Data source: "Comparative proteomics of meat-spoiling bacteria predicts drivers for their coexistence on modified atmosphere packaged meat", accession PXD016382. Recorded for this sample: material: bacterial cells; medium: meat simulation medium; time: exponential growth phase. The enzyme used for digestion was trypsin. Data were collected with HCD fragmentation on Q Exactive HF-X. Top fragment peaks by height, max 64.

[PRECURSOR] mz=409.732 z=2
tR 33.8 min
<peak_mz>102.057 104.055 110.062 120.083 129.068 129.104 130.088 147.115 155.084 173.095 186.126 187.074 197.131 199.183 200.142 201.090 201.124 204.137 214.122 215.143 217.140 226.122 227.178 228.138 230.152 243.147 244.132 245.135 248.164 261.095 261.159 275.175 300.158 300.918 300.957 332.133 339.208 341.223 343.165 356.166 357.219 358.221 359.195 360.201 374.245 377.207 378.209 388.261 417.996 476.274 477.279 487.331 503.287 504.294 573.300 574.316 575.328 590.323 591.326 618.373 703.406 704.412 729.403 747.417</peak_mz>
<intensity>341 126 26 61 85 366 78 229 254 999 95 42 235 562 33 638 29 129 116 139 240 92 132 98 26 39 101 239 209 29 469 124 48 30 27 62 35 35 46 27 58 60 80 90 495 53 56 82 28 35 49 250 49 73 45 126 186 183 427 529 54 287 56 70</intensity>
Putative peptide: AEMILNK, probability 99%
Chemical formula: C35H63N9O11S
Intensity explained: 63%
Bond coverage: 6 of 6
Taxon: Brochothrix thermosphacta
Order taken from the database: none
Peak identities: {"147.12": "y1", "261.16": "y2", "374.25": "y3", "487.33": "y4", "618.37": "y5", "747.42": "y6", "201.09": "b2", "332.13": "b3", "129.10": "y1-H2O", "130.09": "y1-NH3", "243.15": "y2-H2O", "244.13": "y2-NH3", "357.22": "y3-NH3", "729.40": "y6-H2O", "173.10": "a2", "199.18": "int. IL-CO", "200.14": "int. LN-CO", "217.14": "int. MI-CO", "227.18": "int. IL", "228.14": "int. LN", "245.14": "int. MI", "261.10": "int. EM", "341.22": "int. ILN", "358.22": "int. MIL", "102.06": "immonium E", "104.06": "immonium M"}